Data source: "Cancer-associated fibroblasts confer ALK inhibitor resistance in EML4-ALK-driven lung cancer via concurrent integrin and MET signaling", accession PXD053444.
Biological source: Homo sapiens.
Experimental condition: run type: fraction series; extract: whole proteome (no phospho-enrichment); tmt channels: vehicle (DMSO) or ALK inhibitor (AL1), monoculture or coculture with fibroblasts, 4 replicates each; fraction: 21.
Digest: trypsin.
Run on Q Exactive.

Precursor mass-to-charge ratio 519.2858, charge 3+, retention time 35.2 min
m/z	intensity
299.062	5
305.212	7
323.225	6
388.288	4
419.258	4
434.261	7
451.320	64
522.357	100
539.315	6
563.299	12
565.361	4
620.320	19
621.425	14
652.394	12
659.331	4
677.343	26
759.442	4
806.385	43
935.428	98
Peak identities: intact tag 305.212 | b(1) 434.261 | y(1) 451.320 | y(2) 522.357 | b(2) 563.299 | b(3) 620.320 | y(3) 621.425 | b(4)-18 659.331 | b(4) 677.343 | b(5) 806.385 | b(6) 935.428
Possible identities:
- [TMTpro]-EEGGEEVAK[TMTpro], very strong, 99%
Modified residues: a TMTpro tag on the N-terminus and a TMTpro tag on K9; Chemical formula: C54[13C]14H112N12[15N]4O24; Calculated mass: 1554.8386 Da; Share of listed intensity explained: 90%; Backbone bonds with an ion: 8 of 8; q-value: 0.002; Source protein: Band 4.1-like protein 3 (EPB41L3, Q9Y2J2); Position in protein: 903-911; Precursor neutral mass: 1554.836 Da; Stretches of unproven order: none